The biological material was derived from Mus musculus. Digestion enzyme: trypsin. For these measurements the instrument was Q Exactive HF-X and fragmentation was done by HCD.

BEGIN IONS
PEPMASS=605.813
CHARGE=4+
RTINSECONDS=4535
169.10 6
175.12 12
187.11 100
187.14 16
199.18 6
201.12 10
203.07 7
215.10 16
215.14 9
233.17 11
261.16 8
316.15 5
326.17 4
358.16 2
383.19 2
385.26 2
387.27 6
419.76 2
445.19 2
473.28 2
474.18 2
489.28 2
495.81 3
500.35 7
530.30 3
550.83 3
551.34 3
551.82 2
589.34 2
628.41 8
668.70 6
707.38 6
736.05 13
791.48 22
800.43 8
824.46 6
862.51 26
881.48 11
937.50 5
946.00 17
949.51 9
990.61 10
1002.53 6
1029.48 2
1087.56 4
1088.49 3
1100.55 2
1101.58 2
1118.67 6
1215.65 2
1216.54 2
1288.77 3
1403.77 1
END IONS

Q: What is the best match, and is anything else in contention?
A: DVSDIEDDKDGIQKAYQILVR - 0.99

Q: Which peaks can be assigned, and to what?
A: 175.12 is y1, 187.11 is a2, 203.07 is internal-SD, 215.10 is b2, 316.15 is internal-SDI, 358.16 is internal-DIE, 387.27 is y3, 445.19 is internal-SDIE, 474.18 is internal-DDKD, 495.81 is y8++, 500.35 is y4, 628.41 is y5, 668.70 is y17+++, 736.05 is y19+++, 791.48 is y6, 862.51 is y7, 881.48 is y15++, 946.00 is y16++, 990.61 is y8, 1118.67 is y9, 1288.77 is y11